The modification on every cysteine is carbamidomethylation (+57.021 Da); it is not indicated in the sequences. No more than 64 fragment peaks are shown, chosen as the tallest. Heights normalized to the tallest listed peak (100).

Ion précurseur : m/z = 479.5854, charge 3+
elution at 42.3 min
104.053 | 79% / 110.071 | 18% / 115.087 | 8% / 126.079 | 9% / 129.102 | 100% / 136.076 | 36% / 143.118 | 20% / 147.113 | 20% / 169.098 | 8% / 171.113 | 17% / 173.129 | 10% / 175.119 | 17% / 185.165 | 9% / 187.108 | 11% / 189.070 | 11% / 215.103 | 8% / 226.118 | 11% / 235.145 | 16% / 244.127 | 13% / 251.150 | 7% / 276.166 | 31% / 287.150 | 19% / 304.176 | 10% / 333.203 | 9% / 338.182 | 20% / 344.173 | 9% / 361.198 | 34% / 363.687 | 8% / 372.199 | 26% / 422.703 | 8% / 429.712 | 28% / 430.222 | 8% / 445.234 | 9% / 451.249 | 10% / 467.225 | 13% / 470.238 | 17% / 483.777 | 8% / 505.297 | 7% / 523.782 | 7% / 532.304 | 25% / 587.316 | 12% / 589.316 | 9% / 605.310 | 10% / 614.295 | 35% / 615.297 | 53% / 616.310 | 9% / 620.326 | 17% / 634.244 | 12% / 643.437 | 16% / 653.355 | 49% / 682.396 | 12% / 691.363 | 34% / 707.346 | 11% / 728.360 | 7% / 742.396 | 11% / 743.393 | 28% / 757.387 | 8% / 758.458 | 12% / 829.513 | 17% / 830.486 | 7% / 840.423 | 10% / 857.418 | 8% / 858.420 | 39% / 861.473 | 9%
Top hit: MGANPHAN(deam)GGLLRK
Assignment confidence: 0.95
Mods: deamidation on N8 | Monoisotopic mass: 1435.7354 Da | Explained intensity: 28% | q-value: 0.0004 | Residues whose order the peaks leave open: A3-N4, H6-A7, N8-R13
Fragment assignments:
- y1, 147.113
- y7, 758.458
- y9++, 483.777
- y10++, 532.304
- y13++, 653.355
- b2, 189.070
- y1-H2O, 129.102
- imm. M, 104.053
- imm. H, 110.071

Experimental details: Protein digestion was performed with trypsin. The instrument was Orbitrap Exploris 480, and the fragmentation method was HCD.